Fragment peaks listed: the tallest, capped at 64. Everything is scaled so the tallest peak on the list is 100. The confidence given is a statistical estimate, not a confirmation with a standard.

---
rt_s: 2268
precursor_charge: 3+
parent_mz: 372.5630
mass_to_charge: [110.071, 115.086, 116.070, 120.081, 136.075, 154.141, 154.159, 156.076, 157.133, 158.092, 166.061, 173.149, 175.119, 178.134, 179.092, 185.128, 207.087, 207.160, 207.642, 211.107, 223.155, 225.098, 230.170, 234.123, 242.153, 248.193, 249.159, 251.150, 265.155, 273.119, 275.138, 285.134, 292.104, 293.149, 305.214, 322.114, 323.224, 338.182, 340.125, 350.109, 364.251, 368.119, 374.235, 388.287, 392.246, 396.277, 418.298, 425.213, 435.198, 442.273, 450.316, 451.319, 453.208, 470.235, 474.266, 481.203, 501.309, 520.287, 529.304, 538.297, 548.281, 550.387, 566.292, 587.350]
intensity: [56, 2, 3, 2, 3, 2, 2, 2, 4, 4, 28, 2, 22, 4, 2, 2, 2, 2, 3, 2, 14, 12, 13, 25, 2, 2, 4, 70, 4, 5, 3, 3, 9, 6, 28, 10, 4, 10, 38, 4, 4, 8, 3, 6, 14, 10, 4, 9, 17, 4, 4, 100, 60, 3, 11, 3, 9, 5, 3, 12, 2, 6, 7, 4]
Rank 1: IHSDIVK(tmtpro) (confidence 0.95)
Explained intensity: 63%
Bonds covered: 5 of 6
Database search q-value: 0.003
Protein match: Glycogen phosphorylase, liver form (Pygl, Q9ET01)
Residues: 459-465
Assignments: 110.071 [imm(H)], 207.087 [internal HS-18], 223.155 [a2], 225.098 [internal HS], 251.150 [b2], 305.214 [intact tag], 322.114 [internal HSD-18], 338.182 [b3], 340.125 [internal HSD], 425.213 [a4], 435.198 [b4-18], 451.319 [y1], 453.208 [b4], 538.297 [a5], 548.281 [b5-18], 550.387 [y2], 566.292 [b5]

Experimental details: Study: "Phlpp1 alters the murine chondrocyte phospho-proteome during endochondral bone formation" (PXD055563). Sampled organism(s): Mus musculus. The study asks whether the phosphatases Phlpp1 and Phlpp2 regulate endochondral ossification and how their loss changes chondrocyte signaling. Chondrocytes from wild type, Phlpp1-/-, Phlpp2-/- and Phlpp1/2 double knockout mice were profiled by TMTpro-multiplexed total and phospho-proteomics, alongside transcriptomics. Recorded for this sample: material: chondrocytes; extract: total protein (unenriched); fraction: 11. Digestion enzyme: trypsin. The instrument used was Orbitrap Fusion Lumos.